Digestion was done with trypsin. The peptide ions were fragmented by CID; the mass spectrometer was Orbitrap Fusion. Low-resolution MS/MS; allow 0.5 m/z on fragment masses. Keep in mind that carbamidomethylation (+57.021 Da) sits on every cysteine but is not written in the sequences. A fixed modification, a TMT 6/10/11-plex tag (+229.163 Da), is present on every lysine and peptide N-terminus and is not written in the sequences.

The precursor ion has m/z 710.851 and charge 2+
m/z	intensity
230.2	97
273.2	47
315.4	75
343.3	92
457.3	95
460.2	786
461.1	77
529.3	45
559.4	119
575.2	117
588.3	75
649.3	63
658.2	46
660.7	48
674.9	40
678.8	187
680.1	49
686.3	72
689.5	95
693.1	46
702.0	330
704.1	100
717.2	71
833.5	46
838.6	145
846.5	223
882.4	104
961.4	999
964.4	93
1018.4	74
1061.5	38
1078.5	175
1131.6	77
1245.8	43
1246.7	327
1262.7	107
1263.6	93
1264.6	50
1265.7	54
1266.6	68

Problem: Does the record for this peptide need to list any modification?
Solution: No, nothing to report.

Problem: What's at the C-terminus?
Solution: Residue: arginine (R).

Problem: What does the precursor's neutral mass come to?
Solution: 1419.687 Da, i.e. (m/z − 1.00728) × 2.

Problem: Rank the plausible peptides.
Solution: INMEEDGLDR, 99%

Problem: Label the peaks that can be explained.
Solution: y2-NH3+ (273.2), a1+ (315.4), b1+ (343.3), b2+ (457.3), y4+ (460.2), y4+ M+1 (461.1), y5+ (575.2), b3+ (588.3), y6-H2O+ (686.3), a4+ (689.5), p-H2O++ (702.0), y6+ (704.1), b4+ (717.2), y7+ (833.5), b5+ (846.5), b6+ (961.4), y8+ (964.4), b7+ (1018.4), y9-NH3+ (1061.5), y9+ (1078.5), b8+ (1131.6), b9+ (1246.7)

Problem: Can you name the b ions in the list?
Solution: b1, b2, b3, b4, b5, b6, b7, b8 and b9.

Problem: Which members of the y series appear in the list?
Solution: y4, y5, y6, y7, y8 and y9.

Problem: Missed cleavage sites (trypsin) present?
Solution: None present.

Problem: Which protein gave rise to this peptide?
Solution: Uncharacterized protein (PAPYR_4674, A0ABQ8UJG4), residues 394 to 403.